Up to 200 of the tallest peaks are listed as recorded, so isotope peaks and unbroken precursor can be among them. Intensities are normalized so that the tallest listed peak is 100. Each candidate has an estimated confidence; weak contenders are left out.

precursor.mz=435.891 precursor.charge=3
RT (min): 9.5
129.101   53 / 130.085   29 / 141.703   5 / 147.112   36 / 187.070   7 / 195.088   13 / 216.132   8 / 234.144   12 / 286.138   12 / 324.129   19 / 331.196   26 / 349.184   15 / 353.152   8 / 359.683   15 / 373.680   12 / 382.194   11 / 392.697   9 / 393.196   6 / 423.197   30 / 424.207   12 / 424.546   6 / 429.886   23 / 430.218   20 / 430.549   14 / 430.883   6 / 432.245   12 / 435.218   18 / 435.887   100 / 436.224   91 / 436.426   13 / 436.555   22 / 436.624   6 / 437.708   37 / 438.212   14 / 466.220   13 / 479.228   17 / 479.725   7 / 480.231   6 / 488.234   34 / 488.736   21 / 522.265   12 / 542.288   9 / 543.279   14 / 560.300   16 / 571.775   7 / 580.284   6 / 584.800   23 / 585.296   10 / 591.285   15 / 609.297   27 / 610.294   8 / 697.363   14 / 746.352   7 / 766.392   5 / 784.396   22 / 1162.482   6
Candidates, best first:
* HGEVVSHQTPSK: 0.99
Modifications: none; Calculated mass: 1304.6473 Da; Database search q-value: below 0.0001; Measured neutral mass: 1304.651 Da; Order taken from the database: none
Labelled peaks: y1-18 (129.10); y1-17 (130.09); y1 (147.11); int(GE) (187.07); b2 (195.09); y2-18 (216.13); y2 (234.14); int(GEV) (286.14); b3 (324.13); y3 (331.20); y6^2 (349.18); b7^2 (373.68); y7^2 (392.70); y7^2 13C (393.20); b4 (423.20); prec-18^3 (429.89); prec-18^3 13C (430.22); prec-18^3 13C2 (430.55); prec-18^3 13C3 (430.88); y4 (432.25); prec^3 (435.89); prec^3 13C (436.22); prec^3 13C2 (436.56); b8^2 (437.71); b8^2 13C (438.21); b9-18^2 (479.23); b9-18^2 13C (479.73); b9-18^2 13C2 (480.23); b9^2 (488.23); b9^2 13C (488.74); b5 (522.27); y5-18 (542.29); y5-17 (543.28); y5 (560.30); b11^2 (580.28); y11^2 (584.80); b6-18 (591.29); b6 (609.30); y6 (697.36); b7 (746.35); y7-18 (766.39); y7 (784.40)

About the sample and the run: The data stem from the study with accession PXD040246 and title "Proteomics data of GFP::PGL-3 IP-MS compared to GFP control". Species: Caenorhabditis elegans. The sample: material: embryos; treatment: heat stress (26 °C); extract: GFP-Trap immunoprecipitation. The peptides result from digestion with trypsin. Spectra from Orbitrap Exploris 480, fragmentation method HCD.